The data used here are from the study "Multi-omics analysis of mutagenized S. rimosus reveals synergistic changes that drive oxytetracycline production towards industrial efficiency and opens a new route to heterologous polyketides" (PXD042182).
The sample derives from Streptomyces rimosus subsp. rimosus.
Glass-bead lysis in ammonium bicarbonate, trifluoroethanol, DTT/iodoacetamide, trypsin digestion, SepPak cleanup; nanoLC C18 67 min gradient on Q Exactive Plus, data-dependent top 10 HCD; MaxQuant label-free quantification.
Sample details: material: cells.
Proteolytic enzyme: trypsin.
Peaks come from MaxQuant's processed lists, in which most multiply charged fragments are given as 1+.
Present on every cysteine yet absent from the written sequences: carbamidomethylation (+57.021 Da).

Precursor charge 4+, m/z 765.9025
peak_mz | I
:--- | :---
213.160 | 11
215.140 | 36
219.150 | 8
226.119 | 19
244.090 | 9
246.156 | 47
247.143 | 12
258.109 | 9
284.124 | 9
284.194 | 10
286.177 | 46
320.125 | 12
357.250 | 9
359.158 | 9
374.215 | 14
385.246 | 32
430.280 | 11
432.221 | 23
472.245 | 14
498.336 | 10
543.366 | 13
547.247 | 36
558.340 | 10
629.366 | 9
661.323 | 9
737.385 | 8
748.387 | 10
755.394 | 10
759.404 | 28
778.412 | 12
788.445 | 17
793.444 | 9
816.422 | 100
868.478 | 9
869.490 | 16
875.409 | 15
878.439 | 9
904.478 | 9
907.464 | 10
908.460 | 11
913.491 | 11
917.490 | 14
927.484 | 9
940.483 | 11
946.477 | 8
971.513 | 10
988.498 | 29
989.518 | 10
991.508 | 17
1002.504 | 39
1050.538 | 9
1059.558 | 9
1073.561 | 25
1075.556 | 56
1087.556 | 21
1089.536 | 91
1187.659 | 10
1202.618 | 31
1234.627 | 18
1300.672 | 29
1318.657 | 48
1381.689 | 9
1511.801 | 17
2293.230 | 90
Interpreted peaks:
246.16,y2 +AR
432.22,y4 +AD
547.25,y5 +D
759.40,y7 +VL
816.42,y8 +G
1002.50,y9 +W
1089.54,y10 +S
1202.62,y11 +I
215.14,b2 +TL
286.18,b3 +A
385.25,b4 +V
904.48,b8
991.51,b9 +S
357.25,a4
213.16,internal VI
258.11,internal EQ
359.16,internal TEQ
472.25,internal LTEQ
Call: TLAVIYDQSPSVLTEQLISWGVLDADAR, 99%
Modifications: none
Elemental formula: C137H218N34O45
Theoretical neutral mass: 3059.5815 Da
Precursor error: -0.2 ppm
Matched intensity: 45%
Source protein: Helix-turn-helix protein (SRIMR7_34370, A0ABY3ZAA1)
Organism: Streptomyces rimosus
Order not shown by the fragments: T1-L2, I5-Q8, P10-L17, V22-L23, A25-D26, A27-R28